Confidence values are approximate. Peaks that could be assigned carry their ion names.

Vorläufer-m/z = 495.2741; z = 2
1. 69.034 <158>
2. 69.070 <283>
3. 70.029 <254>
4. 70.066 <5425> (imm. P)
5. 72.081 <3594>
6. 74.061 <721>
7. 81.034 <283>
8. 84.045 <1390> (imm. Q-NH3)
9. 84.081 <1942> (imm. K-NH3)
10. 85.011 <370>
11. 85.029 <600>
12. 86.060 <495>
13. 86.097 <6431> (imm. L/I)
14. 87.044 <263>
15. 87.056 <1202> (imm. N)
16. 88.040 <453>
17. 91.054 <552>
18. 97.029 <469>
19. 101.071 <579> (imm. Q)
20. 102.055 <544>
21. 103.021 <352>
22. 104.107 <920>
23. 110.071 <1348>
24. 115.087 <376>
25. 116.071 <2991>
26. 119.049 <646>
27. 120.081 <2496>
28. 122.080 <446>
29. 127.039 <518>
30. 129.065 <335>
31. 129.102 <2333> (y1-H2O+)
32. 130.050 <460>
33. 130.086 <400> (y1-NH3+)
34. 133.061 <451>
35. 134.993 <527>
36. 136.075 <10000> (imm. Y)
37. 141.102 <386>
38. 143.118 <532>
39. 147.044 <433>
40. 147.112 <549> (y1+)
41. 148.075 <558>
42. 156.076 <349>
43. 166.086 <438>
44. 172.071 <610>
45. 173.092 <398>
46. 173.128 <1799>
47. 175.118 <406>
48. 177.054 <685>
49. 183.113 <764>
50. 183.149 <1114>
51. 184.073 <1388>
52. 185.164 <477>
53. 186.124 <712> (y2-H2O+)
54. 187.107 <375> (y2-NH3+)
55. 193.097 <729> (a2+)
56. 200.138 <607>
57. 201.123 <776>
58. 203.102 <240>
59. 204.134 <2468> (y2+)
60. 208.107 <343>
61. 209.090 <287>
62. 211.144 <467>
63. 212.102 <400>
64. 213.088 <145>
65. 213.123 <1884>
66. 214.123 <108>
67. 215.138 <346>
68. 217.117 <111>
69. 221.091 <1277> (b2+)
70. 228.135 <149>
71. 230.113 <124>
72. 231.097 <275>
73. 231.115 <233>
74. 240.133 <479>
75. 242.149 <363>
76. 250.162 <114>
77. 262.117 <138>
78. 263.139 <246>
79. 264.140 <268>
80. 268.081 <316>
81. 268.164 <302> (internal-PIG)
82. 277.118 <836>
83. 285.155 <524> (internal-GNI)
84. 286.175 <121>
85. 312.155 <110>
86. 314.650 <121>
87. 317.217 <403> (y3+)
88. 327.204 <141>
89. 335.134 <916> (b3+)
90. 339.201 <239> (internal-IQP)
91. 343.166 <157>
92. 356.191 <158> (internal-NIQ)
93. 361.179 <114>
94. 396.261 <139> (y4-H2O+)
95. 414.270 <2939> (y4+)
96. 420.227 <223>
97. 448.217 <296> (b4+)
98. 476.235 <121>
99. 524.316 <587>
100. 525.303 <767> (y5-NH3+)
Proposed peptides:
  YGNIQPIGK (prob. 99%)
PTMs: none
Elemental formula: C45H72N12O13
Precursor error: -0.5 ppm
Intensity explained: 50%
Backbone bonds with an ion: 7 of 8
Residues the ladder does not order: Y1-G2

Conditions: Organism(s): Aspergillus niger. The sample: extract: tryptic peptides. Protease for the digest: trypsin. Mass spectrometer: Q Exactive.